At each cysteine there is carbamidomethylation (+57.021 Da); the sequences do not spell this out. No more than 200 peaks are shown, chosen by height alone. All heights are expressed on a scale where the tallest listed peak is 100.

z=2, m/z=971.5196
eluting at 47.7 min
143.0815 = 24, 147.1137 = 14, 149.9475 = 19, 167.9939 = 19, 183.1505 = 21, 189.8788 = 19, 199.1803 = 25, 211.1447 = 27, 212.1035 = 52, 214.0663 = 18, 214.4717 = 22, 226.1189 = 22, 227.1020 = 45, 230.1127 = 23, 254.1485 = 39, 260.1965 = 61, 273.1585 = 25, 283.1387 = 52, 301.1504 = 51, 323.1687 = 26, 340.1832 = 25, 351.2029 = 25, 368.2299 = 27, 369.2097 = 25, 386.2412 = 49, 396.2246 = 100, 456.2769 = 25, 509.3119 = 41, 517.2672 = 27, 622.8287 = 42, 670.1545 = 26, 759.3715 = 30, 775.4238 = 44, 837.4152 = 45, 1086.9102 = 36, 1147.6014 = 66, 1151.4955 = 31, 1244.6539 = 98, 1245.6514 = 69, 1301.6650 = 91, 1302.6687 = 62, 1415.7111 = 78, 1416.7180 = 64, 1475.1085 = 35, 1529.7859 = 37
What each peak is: 143.08 -> b2; 147.11 -> y1; 212.10 -> internal AGT-H2O; 226.12 -> internal PQ; 227.10 -> internal PE; 230.11 -> internal AGT; 260.20 -> y2; 283.14 -> b4-H2O; 301.15 -> b4; 323.17 -> internal PPQ; 396.22 -> b5-H2O; 509.31 -> b6-H2O; 517.27 -> y9-NH3++; 622.83 -> y11++; 775.42 -> y7; 1147.60 -> y10; 1244.65 -> y11; 1245.65 -> y11 isotope; 1301.67 -> y12; 1302.67 -> y12 isotope; 1415.71 -> y13; 1416.72 -> y13 isotope
Peptide matches: {"AAGTLLNGPPQFSTTPEIK": "99%"}
Formula: C87H140N22O28
Calculated mass: 1941.0207 Da
Precursor mass error: +2.0 ppm
Bonds covered: 9 of 18
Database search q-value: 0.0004
Neutral mass: 1941.025 Da
Residues whose order the peaks leave open: G3-T4, P10-F12, S13-E17

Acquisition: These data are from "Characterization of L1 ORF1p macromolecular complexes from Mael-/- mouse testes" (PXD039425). Biological source: Mus musculus. Conditions of this sample: strain: C57BL/6; material: testis extract; genotype: Mael knockout; time: 3 months of age; treatment: anti-ORF1p immunoprecipitation; extract: 300 mM KCl wash; rnase treatment: none. Proteolysis: trypsin. The instrument in this experiment was Q Exactive; ions were fragmented by HCD.